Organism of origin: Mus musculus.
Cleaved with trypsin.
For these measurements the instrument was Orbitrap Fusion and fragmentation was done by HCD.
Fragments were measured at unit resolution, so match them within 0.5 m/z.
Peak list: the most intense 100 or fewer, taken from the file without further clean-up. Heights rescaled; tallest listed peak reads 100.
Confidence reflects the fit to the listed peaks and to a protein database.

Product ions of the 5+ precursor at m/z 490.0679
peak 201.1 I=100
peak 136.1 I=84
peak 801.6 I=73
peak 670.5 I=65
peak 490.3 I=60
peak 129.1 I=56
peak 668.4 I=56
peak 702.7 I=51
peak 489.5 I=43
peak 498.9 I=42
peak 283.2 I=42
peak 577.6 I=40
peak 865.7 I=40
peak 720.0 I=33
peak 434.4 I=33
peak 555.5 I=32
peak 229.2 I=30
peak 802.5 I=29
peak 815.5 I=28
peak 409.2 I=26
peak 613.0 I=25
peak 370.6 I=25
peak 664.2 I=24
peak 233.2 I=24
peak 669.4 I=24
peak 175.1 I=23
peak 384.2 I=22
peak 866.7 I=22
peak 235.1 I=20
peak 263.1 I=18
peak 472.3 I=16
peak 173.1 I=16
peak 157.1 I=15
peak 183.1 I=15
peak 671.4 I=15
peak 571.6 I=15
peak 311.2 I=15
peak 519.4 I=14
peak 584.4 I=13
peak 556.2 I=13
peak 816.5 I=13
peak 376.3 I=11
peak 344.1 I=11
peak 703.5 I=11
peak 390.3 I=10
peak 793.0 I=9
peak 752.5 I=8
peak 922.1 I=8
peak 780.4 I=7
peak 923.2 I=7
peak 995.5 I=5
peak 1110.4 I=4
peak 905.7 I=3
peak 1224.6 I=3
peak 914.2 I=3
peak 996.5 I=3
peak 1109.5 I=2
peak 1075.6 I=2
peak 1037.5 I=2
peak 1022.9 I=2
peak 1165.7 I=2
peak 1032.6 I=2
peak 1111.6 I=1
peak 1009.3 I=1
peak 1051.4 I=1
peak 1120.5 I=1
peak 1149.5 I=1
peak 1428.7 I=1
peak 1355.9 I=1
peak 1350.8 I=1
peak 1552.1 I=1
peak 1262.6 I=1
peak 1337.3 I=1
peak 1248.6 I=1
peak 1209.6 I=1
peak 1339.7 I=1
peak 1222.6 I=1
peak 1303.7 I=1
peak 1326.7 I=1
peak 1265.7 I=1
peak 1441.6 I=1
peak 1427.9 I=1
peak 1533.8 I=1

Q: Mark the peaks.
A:
  175.1 y1
  434.4 y7^2
  498.9 y8^2
  555.5 y9^2
  1224.6 y10
  613.0 y10^2
  409.2 y10^3
  670.5 y11^2
  720.0 y12^2
  801.6 y13^2
  865.7 y14^2
  577.6 y14^3
  922.1 y15^2
  995.5 y16^2
  664.2 y16^3
  702.7 y17^3
  229.2 b2
  1222.6 b10
  668.4 b17^3
  157.1 y1-18
  201.1 a2
  136.1 imm Y

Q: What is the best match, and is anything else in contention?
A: LDLDFLKYVDDIEKGHTLRR
Confidence in the match: 99%
Not ruled out: nothing close

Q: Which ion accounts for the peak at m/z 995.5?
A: m/z 995.5: y16^2, the last 16 residues (FLKYVDDIEKGHTLRR), charge 2+.